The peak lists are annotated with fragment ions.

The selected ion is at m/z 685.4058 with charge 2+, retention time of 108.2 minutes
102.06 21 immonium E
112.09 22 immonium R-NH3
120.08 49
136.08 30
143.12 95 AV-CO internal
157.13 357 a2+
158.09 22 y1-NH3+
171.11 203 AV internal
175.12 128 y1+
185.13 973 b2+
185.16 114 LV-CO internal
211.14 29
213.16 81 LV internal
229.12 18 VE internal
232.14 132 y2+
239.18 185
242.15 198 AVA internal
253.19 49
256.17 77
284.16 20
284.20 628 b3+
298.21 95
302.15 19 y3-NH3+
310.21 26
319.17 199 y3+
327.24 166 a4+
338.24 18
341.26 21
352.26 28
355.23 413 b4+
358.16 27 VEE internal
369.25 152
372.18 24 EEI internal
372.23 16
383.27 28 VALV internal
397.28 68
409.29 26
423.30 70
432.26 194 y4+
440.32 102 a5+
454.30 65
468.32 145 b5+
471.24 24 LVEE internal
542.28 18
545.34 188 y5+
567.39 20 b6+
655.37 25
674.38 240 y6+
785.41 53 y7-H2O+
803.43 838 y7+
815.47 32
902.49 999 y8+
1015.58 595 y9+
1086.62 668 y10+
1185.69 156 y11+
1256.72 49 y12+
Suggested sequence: LAVALVEEIISGR (confidence 0.99)
Mods: none
Molecular formula: C61H108N16O19
Monoisotopic mass: 1368.7977 Da
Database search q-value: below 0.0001
Order not fixed by the main ion series: none

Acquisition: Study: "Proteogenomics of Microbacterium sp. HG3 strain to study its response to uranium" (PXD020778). The sample was sourced from Microbacterium sp. Sample details: strain: HG3. Proteolysis was carried out with trypsin. Mass spectrometer used: Q Exactive HF.